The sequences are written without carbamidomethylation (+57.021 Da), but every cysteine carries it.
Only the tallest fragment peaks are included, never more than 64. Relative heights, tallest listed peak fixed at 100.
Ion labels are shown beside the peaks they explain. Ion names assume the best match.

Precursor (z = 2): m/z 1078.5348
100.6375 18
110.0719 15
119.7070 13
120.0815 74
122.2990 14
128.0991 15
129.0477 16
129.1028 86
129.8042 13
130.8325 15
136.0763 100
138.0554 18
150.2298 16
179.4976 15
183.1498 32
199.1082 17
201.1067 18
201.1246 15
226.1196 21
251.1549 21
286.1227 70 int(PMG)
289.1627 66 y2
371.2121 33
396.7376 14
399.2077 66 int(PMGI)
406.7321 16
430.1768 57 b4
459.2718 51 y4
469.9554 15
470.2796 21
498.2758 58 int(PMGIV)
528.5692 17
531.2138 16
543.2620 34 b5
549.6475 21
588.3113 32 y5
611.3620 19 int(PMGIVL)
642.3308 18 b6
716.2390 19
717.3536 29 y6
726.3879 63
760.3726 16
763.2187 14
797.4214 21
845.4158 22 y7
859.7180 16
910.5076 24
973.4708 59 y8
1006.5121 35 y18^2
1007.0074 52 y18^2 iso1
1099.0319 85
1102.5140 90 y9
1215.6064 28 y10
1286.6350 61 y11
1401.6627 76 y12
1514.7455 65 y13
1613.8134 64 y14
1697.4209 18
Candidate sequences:
1. [Carbamyl]-TPMGIVLDALEQQEEGINR [0.99]
Elemental formula: C90H150N26O33S | Cleavages seen: 14 of 18 | Protein's organism: Homo sapiens

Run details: The specimen is from Homo sapiens. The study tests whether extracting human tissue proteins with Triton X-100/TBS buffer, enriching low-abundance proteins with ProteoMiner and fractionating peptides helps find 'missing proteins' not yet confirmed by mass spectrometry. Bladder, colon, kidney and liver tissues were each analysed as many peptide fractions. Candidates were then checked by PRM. Sample conditions: material: kidney tissue; method: LC-MS/MS, Q Exactive HF. Digestion enzyme: trypsin. Ions fragmented via HCD.